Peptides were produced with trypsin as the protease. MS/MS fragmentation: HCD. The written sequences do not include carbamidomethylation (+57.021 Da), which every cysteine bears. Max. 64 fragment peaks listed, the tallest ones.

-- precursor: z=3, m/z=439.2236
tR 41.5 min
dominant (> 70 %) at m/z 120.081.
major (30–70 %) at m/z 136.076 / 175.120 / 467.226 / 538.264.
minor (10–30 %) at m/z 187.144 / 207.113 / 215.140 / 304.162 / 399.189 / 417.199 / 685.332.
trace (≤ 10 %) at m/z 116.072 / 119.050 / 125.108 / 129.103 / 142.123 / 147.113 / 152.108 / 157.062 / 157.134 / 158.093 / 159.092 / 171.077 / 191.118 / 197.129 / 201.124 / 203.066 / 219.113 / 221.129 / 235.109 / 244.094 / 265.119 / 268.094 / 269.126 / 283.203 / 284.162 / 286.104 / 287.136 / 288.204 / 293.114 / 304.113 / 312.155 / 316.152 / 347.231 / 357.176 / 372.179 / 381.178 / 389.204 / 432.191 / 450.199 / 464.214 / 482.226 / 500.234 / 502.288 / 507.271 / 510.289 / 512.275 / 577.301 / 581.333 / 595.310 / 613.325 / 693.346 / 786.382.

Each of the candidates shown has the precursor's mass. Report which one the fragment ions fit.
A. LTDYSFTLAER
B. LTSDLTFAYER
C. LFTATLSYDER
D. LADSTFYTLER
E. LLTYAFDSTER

LTSDLTFAYER, choice B.

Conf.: near certain, 99%
Fragment matches: y1 175.120, y2 304.162, y3 467.226, y4 538.264, y5 685.332, y6 786.382, b2 215.140, b4 417.199, y1-NH3 158.093, y2-NH3 287.136, y3-NH3 450.199, b2-H2O 197.129, b3-H2O 284.162, b4-H2O 399.189, b5-H2O 512.275, b6-H2O 613.325, a2 187.144, a4 389.204, internal FA-CO 191.118, internal SD 203.066, internal AY-CO 207.113, internal FA 219.113, internal AY 235.109, internal YE-CO 265.119, internal TSD-H2O 286.104, internal YE 293.114, internal TSD 304.113, internal SDL 316.152, immonium F 120.081, immonium Y 136.076